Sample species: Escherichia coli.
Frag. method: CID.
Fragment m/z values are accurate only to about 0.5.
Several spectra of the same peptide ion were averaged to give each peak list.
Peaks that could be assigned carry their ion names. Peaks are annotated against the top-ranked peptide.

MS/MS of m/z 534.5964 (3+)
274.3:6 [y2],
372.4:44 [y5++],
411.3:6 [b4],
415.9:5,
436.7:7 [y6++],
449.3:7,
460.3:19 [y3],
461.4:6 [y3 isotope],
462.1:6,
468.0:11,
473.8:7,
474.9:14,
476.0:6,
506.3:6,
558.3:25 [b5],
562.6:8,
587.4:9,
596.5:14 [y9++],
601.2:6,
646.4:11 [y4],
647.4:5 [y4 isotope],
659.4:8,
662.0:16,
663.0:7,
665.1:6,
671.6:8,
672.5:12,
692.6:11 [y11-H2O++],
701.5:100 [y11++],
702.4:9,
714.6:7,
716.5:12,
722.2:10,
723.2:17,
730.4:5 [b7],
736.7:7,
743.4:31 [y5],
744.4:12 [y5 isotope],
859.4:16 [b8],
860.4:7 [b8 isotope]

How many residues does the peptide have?
Residues: 13.

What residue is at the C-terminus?
Arginine, R.

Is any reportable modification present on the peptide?
No modification to report.

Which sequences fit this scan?
  AEPLFGDEPWWVR | confident, 99%